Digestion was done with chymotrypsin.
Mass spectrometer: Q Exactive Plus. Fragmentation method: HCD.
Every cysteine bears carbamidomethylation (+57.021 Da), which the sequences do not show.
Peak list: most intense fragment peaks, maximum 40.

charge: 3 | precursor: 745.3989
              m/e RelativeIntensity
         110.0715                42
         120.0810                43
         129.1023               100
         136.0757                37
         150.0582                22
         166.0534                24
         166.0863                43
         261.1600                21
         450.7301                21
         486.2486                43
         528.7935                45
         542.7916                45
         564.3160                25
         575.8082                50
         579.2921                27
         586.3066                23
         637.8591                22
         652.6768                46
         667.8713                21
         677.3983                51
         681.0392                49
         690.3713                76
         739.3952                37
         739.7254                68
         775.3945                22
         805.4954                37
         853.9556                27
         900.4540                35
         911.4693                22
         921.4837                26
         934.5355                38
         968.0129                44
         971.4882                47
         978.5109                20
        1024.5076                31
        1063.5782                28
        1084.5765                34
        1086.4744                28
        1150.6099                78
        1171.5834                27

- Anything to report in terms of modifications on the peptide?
  No, nothing to report.

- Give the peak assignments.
  y(1): 166.0863
y(4): 564.3160
y(5): 677.3983
y(6): 805.4954
y(7): 934.5355
y(8): 1063.5782
y(9): 1150.6099
y(9)++: 575.8082
y(11)++: 667.8713
y(14)++: 853.9556
y(15)++: 911.4693
y(16)++: 968.0129
b(8): 900.4540
b(8)++: 450.7301
b(9): 971.4882
b(9)++: 486.2486
b(10): 1084.5765
b(10)++: 542.7916
b(11)++: 586.3066
b(17)++: 978.5109
y(2)-H2O: 261.1600
precursor-H2O+++: 739.3952
precursor-NH3+++: 739.7254
imm. F: 120.0810

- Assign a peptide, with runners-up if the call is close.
  1. GNKIDRTDAISEEKLREIF	99%

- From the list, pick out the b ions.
  b8, b9, b10, b11 and b17.

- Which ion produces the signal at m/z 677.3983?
  The peak at m/z 677.3983 belongs to y(5), i.e. the last 5 residues (LREIF), charge 1+.

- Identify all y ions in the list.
  y1, y4, y5, y6, y7, y8, y9, y11, y14, y15 and y16.

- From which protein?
  Small COPII coat GTPase SAR1A (SAR1A, Q9NR31), residues 133 to 151.